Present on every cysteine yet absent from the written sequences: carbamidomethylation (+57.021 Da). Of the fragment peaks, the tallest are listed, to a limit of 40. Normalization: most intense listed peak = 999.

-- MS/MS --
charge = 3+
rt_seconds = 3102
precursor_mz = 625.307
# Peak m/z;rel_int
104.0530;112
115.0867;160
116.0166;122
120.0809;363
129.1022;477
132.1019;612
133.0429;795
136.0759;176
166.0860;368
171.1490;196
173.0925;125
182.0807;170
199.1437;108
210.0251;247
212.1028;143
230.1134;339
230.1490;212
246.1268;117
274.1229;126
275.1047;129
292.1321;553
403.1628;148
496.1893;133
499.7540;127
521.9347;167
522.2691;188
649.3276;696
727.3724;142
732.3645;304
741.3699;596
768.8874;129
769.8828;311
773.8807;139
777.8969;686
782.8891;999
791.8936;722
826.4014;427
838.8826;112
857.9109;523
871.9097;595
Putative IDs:
#1 VVEDQRRDELGPSTCL (near certain, 99%)
Formula: C76H128N24O29S
Calculated mass: 1872.9000 Da
Intensity explained: 51%
Protein: Cysteine-rich and transmembrane domain-containing protein 1 (CYSTM1, Q9H1C7)
Protein positions: 65-80
Taxon: Homo sapiens
Observed mass: 1872.899 Da
Peak identities:
- 132.10: y1
- 133.04: Imm-C(cam)
- 171.15: a2
- 199.14: b2
- 274.12: y2-H2O
- 292.13: y2
- 499.75: b8^2
- 649.33: b11^2
- 727.37: b6
- 732.36: b13-H2O^2
- 741.37: b13^2
- 782.89: b14-H2O^2
- 791.89: b14^2
- 871.91: b15^2

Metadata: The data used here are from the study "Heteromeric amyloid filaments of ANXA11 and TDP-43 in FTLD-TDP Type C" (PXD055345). Biological source: Homo sapiens. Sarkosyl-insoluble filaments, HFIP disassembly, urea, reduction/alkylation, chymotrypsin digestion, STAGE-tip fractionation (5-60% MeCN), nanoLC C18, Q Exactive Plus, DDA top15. The digesting enzyme was chymotrypsin. Precursors were fragmented using HCD; instrument: Q Exactive Plus.